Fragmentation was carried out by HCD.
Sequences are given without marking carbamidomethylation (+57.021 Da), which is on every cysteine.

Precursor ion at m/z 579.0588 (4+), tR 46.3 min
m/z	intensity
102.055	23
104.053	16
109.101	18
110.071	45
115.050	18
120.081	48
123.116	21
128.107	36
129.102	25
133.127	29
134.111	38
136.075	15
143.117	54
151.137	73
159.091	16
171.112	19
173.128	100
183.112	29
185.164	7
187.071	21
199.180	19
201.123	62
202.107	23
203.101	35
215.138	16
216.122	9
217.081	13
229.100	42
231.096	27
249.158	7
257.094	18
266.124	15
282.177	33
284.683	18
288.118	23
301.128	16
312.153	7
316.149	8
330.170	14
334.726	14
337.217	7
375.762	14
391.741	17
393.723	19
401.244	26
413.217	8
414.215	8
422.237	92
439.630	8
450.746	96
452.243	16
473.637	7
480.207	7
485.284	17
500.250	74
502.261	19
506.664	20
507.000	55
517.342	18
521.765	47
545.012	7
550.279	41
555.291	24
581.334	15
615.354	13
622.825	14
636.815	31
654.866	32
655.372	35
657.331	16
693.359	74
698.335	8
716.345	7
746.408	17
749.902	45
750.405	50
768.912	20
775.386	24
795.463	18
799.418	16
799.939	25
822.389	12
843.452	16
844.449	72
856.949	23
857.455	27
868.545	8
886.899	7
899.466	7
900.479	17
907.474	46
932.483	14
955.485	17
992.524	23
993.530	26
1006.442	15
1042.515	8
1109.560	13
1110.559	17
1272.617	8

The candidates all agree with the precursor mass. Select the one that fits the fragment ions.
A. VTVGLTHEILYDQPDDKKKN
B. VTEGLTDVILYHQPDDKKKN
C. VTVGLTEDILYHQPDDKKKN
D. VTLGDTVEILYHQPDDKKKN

Answer: B (VTEGLTDVILYHQPDDKKKN). Count the b and y ions that match: 3 for A, 14 for B, 9 for C and 9 for D.

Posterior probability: 99%
Ion assignments: {"517.342": "y4", "844.449": "y7", "1109.560": "y9", "555.291": "y9^2+", "1272.617": "y10", "636.815": "y10^2+", "693.359": "y11^2+", "749.902": "y12^2+", "856.949": "y14^2+", "907.474": "y15^2+", "992.524": "y17^2+", "201.123": "b2", "330.170": "b3", "716.345": "b7", "115.050": "y1-H2O", "414.215": "y7-NH3^2+", "955.485": "y8-NH3", "183.112": "b2-H2O", "312.153": "b3-H2O", "698.335": "b7-H2O", "775.386": "b14-NH3^2+", "173.128": "a2", "288.118": "int. TEG", "316.149": "int. TDV", "102.055": "immonium E", "110.071": "immonium H", "136.075": "immonium Y", "750.405": "y12^2+ iso1", "857.455": "y14^2+ iso1", "1110.559": "y9 iso1"}